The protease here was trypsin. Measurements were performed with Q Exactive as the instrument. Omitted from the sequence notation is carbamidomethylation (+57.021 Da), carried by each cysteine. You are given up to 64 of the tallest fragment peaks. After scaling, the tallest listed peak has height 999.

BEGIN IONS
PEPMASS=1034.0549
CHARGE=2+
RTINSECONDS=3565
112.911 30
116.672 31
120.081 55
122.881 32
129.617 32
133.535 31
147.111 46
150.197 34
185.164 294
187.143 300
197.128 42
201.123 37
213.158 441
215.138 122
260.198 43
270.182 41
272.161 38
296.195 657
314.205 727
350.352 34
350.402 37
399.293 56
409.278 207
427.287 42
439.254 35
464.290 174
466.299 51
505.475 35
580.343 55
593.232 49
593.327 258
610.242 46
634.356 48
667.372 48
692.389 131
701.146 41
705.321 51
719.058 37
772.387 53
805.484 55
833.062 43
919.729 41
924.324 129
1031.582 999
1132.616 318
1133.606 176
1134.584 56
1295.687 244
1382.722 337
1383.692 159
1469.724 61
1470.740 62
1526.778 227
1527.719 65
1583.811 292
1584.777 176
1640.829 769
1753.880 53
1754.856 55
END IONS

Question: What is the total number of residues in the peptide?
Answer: 20 residues.

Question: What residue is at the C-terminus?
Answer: That is lysine (K).

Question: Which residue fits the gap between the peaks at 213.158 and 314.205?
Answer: The spacing comes out at 101.047. That corresponds to threonine (T), residue mass 101.048.

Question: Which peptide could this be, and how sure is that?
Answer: IVTIGGGSSYTPELVEGFIK
Certainty: 0.99

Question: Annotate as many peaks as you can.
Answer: 147.111 (y1); 260.198 (y2); 464.290 (y4); 593.327 (y5); 692.389 (y6); 805.484 (y7); 1031.582 (y9); 1132.616 (y10); 1295.687 (y11); 1382.722 (y12); 1469.724 (y13); 1526.778 (y14); 1583.811 (y15); 1640.829 (y16); 1753.880 (y17); 213.158 (b2); 314.205 (b3); 427.287 (b4); 1133.606 (b12); 296.195 (b3-H2O); 409.278 (b4-H2O); 466.299 (b5-H2O); 580.343 (b7-H2O); 667.372 (b8-H2O); 185.164 (a2); 399.293 (a4); 187.143 (internal TI-CO); 197.128 (internal TI-H2O); 201.123 (internal VT); 215.138 (internal TI); 272.161 (internal TIG); 439.254 (internal PELV); 120.081 (imm F); 1470.740 (y13 iso1)

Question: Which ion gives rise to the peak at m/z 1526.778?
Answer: m/z 1526.778 is identified as y14, representing the last 14 residues (GSSYTPELVEGFIK), charge 1+.